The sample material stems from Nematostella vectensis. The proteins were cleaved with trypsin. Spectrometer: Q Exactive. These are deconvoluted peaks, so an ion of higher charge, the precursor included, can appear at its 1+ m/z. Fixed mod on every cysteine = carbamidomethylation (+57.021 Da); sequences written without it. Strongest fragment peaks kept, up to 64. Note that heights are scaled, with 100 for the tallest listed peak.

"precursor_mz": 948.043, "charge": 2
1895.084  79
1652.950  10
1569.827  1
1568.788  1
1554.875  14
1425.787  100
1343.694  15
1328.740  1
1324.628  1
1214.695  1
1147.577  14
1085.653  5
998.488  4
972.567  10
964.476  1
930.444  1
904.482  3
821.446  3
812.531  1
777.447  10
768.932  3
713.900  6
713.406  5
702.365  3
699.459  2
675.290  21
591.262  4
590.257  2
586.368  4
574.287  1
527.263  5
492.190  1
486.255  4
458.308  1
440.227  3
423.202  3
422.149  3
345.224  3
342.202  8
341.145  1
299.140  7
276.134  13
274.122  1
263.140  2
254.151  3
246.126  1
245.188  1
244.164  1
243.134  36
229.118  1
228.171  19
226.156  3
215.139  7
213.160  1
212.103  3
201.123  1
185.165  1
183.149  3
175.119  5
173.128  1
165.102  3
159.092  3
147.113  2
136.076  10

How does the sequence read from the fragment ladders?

Charge 2+ and m/z 948.043 put the neutral mass of the precursor at 1894.071 Da.

y series, C-terminal end first, starting from the mass of water plus a proton (19.018):
y1 175.119: +156.101 = R
y3 345.224: +170.105 = a gap, perhaps A + V, or G + L/I
y4 458.308: +113.084 = L/I
y5 586.368: +128.060 = Q
y6 699.459: +113.091 = L/I
y7 812.531: +113.072 = L/I
y8 972.567: +160.036 = C(+57.02)
y9 1085.653: +113.086 = L/I
y10 1214.695: +129.042 = E
y11 1328.740: +114.045 = N
y12 1425.787: +97.047 = P
y14 1652.950: +227.163 = a gap, perhaps K + V
Gap from the last y ion to MH+: 242.13 = a gap, perhaps E + L/I, or K + N

The b-ion series, read from the N-terminus, with a start of 1.007 (one proton):
b2 243.134: +242.127 = a gap, perhaps E + L/I, or K + N
b3 342.202: +99.068 = V

From b 342.202, y 1425.787 and the neutral mass: 128.10 = K

Together the steps give [242.127]VKPNELCLLQL[170.105]R, with each open stretch written as its mass. L stands for leucine or isoleucine, which have the same mass.

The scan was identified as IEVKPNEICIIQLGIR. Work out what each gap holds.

IE weighs 242.127, for the gap of 242.127.
GI weighs 170.106, for the gap of 170.105.
Its calculated mass is 1894.071 Da, and the precursor gives 1894.071.

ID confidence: 99%
Ion assignments: [(175.119, "y1"), (345.224, "y3"), (458.308, "y4"), (586.368, "y5"), (699.459, "y6"), (812.531, "y7"), (972.567, "y8"), (1085.653, "y9"), (1214.695, "y10"), (1328.740, "y11"), (1425.787, "y12"), (713.406, "y12^2+"), (777.447, "y13^2+"), (1652.950, "y14"), (243.134, "b2"), (342.202, "b3"), (768.932, "y13-NH3^2+"), (215.139, "a2"), (1895.084, "parent"), (201.123, "internal EV-CO"), (212.103, "internal PN"), (226.156, "internal KP"), (228.171, "internal VK"), (229.118, "internal EV"), (246.126, "internal IC-CO"), (274.122, "internal IC"), (341.145, "internal PNE")]